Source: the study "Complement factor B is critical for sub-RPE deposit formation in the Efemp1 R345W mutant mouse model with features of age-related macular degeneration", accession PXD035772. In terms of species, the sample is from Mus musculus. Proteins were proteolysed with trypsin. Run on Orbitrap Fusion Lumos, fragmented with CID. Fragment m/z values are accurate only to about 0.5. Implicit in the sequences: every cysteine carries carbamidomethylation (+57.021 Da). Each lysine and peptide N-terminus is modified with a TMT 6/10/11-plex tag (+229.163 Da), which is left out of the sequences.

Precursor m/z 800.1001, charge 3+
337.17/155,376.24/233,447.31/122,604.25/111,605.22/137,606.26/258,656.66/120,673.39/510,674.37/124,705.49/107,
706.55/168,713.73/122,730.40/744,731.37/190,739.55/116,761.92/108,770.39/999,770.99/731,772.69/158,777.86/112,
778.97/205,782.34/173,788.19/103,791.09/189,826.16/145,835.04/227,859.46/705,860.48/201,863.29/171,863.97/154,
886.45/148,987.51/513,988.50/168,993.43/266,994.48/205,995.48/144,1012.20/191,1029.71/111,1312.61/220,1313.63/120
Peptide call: no reliable match